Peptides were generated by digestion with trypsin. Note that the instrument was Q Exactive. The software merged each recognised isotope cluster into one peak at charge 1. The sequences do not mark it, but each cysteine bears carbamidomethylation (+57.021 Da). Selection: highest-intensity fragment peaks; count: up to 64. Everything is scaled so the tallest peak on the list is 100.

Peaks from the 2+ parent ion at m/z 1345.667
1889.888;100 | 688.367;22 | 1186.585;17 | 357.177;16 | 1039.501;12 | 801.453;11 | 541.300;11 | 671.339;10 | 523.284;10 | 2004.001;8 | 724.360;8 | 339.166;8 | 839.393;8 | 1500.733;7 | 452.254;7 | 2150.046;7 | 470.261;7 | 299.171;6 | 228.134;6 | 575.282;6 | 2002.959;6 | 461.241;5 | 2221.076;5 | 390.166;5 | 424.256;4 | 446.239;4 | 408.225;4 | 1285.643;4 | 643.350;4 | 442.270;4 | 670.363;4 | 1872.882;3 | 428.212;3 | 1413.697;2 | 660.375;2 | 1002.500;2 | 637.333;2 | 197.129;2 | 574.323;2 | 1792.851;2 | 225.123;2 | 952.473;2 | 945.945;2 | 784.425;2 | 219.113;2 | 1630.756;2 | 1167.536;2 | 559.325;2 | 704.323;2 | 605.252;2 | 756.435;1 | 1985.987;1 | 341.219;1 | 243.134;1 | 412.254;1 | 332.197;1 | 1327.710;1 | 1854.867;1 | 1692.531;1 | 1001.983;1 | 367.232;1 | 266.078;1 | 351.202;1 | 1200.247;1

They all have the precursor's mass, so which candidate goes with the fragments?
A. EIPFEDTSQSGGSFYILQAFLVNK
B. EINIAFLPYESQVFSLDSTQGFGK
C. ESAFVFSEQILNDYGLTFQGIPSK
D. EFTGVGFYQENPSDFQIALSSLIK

B, that is, EINIAFLPYESQVFSLDSTQGFGK.

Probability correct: 99%
Peak identities: 1889.888 is y17+, 688.367 is b6+, 1186.585 is y11+, 357.177 is b3+, 1039.501 is y10+, 801.453 is b7+, 541.300 is b5+, 671.339 is b6-NH3+, 523.284 is b5-H2O+, 724.360 is y7+, 339.166 is b3-H2O+, 839.393 is y8+, 1500.733 is y14+, 452.254 is b4-H2O+, 2150.046 is y19+, 470.261 is b4+, 299.171 is internal NIA, 228.134 is internal IN, 2002.959 is y18+, 2221.076 is y20+, 390.166 is internal PYE, 446.239 is internal NIAF, 408.225 is y4+, 1285.643 is y12+, 442.270 is a4+, 670.363 is b6-H2O+, 1872.882 is y17-NH3+, 1413.697 is y13+, 660.375 is a6+, 637.333 is y6+, 1792.851 is y16+, 225.123 is b2-H2O+, 952.473 is y9+, 784.425 is b7-NH3+, 219.113 is internal AF, 704.323 is internal PYESQV, 605.252 is internal PYESQ, 341.219 is internal INI, 243.134 is b2+, 412.254 is internal INIA, 332.197 is internal IAF, 1001.983 is y18++, 351.202 is y3+